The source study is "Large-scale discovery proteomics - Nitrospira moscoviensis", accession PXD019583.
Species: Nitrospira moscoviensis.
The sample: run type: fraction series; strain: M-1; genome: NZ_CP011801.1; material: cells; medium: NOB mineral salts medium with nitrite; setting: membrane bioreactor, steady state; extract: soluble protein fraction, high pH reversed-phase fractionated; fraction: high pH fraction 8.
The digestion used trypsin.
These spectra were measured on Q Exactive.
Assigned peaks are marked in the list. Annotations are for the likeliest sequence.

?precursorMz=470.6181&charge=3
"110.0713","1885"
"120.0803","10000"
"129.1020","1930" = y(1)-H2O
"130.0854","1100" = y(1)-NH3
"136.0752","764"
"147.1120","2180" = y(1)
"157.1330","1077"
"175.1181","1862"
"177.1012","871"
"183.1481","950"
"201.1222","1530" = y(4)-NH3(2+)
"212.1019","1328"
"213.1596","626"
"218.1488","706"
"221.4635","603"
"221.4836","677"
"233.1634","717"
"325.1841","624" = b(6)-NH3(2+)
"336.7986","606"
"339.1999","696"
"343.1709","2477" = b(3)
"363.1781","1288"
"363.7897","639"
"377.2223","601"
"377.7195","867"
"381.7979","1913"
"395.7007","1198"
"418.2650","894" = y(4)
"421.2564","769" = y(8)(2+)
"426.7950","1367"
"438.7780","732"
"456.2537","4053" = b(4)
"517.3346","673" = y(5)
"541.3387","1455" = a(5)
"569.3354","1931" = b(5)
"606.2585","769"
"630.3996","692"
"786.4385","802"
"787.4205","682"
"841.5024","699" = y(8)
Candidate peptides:
  RADLIPNLVATVK	99%
Chemical formula: C63H112N18O18 | Protein's organism: Nitrospira moscoviensis | Order not fixed by the main ion series: R1-D3, P6-L8, A10-V12